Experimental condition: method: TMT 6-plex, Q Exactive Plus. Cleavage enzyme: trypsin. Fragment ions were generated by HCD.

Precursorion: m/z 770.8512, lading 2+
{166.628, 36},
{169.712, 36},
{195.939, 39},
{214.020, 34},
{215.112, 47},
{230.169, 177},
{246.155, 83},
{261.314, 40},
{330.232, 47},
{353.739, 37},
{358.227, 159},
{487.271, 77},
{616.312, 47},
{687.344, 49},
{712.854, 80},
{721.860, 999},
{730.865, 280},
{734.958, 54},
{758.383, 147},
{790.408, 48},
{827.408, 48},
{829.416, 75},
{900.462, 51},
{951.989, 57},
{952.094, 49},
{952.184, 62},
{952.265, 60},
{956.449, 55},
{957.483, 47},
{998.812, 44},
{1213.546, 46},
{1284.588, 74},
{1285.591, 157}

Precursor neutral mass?
By the relation M = (m/z − 1.00728) × 2, M is 1539.688 Da.

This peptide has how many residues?
Residue count: 14.

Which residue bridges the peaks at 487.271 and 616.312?
Between the peaks lies a gap of 129.041, matching glutamate (E), for which the residue mass is 129.043.

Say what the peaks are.
246.155 -> y2 +AR, 358.227 -> b1 +(+229.16)-Q, 487.271 -> b2 +E, 616.312 -> b3 +E, 687.344 -> b4 +A, 758.383 -> b5 +A, 829.416 -> b6 +A, 900.462 -> b7 +A, 957.483 -> b8 +G, 827.408 -> y11-H3PO4, 956.449 -> y12-H3PO4, 330.232 -> a1, 721.860 -> prec-H3PO4^2, 230.169 -> cleaved tag

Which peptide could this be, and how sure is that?
(+229.16)-QEEAAAAGGGGS(+79.97)AR
Confidence: secure
Also possible: -

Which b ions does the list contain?
b1, b2, b3, b4, b5, b6, b7 and b8.